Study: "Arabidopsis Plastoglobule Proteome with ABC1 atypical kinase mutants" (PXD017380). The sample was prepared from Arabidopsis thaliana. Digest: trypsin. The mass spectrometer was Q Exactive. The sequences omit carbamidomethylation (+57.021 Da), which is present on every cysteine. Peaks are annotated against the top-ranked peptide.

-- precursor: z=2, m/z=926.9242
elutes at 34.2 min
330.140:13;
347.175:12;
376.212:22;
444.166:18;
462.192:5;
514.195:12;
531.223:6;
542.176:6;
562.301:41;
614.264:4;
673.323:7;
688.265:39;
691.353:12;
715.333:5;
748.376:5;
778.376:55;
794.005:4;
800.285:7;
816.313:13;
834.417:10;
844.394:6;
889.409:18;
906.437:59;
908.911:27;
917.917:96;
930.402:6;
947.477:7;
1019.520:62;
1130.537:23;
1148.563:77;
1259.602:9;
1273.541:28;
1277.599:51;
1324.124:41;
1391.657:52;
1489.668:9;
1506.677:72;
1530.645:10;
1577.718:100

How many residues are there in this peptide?
It has 16 residues.

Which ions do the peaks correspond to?
562.301 y5, 778.376 y7 +SE, 906.437 y8 +Q, 1019.520 y9 +L, 1148.563 y10 +E, 1277.599 y11 +E, 1391.657 y12 +N, 1506.677 y13 +D, 1577.718 y14 +A, 347.175 b3 +QFA, 889.409 y8-NH3, 1259.602 y11-H2O, 1489.668 y13-NH3, 688.265 b6-NH3, 816.313 b7-H2O, 1273.541 b11-H2O, 1530.645 b13-H2O, 917.917 precursor-H2O^2, 531.223 internal-QSEW

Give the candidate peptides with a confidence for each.
1. QFADNEELQSEWASAK, very strong, 99%

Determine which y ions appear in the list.
y5, y7, y8, y9, y10, y11, y12, y13 and y14.